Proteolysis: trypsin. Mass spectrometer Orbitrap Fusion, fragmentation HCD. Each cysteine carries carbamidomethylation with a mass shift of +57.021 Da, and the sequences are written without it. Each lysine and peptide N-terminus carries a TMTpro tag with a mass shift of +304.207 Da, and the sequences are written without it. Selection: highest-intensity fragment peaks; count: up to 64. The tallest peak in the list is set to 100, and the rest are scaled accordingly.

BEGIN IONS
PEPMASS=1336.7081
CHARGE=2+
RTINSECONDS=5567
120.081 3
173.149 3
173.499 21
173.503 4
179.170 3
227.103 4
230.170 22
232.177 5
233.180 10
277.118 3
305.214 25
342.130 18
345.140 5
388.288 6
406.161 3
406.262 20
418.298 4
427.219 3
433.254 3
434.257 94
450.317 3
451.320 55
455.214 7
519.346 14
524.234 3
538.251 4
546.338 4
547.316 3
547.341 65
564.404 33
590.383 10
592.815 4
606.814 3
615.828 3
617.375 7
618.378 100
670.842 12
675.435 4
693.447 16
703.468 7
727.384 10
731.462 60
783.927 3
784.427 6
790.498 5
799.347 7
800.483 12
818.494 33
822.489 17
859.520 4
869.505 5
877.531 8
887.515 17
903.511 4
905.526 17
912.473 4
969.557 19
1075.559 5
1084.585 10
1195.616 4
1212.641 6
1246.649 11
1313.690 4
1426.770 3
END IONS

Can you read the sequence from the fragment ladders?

A precursor at m/z 1336.7081 with charge 2+ means a neutral mass of 2671.402 Da.

y fragments, read from the C-terminus, starting with one water and one proton (19.018):
y1 451.320: +432.302 = K(+304.21)
y2 564.404: +113.084 = L/I
y3 693.447: +129.043 = E
y4 822.489: +129.042 = E
y5 969.557: +147.068 = F
y6 1084.585: +115.028 = D
y7 1212.641: +128.056 = Q
y8 1313.690: +101.049 = T
y9 1426.770: +113.080 = L/I
Gap from the last y ion to MH+: 1245.64 = a gap that this step does not resolve

b series from the N-terminal end, starting value H+ (1.007):
b1 434.257: +433.250 = E with the terminal +304.21
b2 547.341: +113.084 = L/I
b3 618.378: +71.037 = A
b4 731.462: +113.084 = L/I
b5 818.494: +87.032 = S
b6 905.526: +87.032 = S
b(n) 1246.649: +341.123 = a gap that this step does not resolve

Combined: ELALSS<gap 341.123>LTQDFEELK. These steps give only the mass of each gap. L is written for L/I.

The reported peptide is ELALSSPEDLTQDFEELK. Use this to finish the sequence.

PED accounts for the 341.123 gap (calc. 341.122).
Calculated mass 2671.409 Da; observed 2671.402 Da.

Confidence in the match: 99%
Explained peaks:
y1: 451.320
y2: 564.404
y3: 693.447
y4: 822.489
y5: 969.557
y6: 1084.585
y7: 1212.641
y8: 1313.690
y9: 1426.770
b1: 434.257
b2: 547.341
b3: 618.378
b4: 731.462
b5: 818.494
b6: 905.526
b9: 1246.649
y3-H2O: 675.435
y7-NH3: 1195.616
b5-H2O: 800.483
b6-H2O: 887.515
a1: 406.262
a2: 519.346
a3: 590.383
a4: 703.468
a5: 790.498
a6: 877.531
int PE: 227.103
int FE: 277.118
int PED: 342.130
int TQD: 345.140
int FEE: 406.161
int PEDL: 455.214
Imm-F: 120.081
whole tag: 305.214